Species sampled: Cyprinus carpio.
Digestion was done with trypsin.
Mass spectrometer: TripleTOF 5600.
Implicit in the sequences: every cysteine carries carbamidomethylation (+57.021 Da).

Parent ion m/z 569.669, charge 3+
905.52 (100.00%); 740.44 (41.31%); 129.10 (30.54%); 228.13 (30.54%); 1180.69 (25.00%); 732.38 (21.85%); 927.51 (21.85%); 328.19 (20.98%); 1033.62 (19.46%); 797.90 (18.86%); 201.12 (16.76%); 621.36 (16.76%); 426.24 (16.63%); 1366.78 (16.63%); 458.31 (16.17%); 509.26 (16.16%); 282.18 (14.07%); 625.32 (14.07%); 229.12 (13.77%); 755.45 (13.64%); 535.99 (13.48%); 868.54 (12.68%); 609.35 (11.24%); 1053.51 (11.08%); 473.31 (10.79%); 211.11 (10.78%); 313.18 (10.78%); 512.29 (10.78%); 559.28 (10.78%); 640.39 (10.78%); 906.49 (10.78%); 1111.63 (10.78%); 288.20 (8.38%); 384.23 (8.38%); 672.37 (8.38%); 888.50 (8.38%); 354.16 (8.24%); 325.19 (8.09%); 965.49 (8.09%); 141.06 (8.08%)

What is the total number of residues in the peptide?
Its length is 15 residues.

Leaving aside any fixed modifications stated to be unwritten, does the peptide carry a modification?
No, none to report.

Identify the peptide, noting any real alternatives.
VQLSVFKGQVYILGR (0.99)

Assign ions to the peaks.
211.11: b2-NH3+
228.13: b2+
328.19: y3-NH3+
458.31: y4+
621.36: y5+
640.39: y11++
740.44: y13++
888.50: y8-NH3+
905.52: y8+
1033.62: y9+
1180.69: y10+
1366.78: y12+

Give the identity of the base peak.
m/z 905.52 represents y8+, namely the last 8 residues (GQVYILGR), charge 1+.

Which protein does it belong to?
argininosuccinate synthase (A0A8C2KGV3), residues 453 to 467; number of other genes with the same peptide: 29.

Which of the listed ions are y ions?
y4, y5, y8, y9, y10, y11, y12 and y13.